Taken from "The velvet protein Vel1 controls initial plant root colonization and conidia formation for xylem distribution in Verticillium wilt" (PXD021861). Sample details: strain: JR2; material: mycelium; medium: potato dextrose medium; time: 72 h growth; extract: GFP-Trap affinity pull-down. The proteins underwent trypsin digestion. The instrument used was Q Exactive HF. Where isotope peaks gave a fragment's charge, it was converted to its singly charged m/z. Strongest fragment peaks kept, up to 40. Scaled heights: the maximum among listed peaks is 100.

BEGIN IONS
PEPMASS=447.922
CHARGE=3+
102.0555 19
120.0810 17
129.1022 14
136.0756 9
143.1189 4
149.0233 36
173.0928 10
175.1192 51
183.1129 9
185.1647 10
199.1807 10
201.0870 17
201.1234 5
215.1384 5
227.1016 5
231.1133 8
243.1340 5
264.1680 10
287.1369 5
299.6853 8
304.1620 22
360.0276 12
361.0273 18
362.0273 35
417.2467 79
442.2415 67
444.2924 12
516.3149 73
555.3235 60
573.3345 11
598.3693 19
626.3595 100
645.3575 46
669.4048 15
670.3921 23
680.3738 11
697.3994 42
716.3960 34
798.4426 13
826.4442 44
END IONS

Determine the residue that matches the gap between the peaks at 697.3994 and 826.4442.
The difference is 129.0448, which corresponds to glutamate (E), residue mass 129.0426.

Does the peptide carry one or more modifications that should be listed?
No, nothing to report.

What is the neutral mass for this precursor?
Result 1340.744 Da; calc: (m/z − 1.00728) × 3.

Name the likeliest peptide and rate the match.
IRGDLAAEVLER 0.99

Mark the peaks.
102.0555 immonium E, 173.0928 int AE-CO, 175.1192 y1, 201.0870 int AE, 215.1384 int LE-CO, 243.1340 int LE, 287.1369 y2-NH3, 304.1620 y2, 417.2467 y3, 442.2415 b4, 516.3149 y4, 555.3235 b5, 598.3693 a6, 626.3595 b6, 645.3575 y5, 669.4048 a7, 680.3738 b7-NH3, 697.3994 b7, 716.3960 y6, 798.4426 a8, 826.4442 b8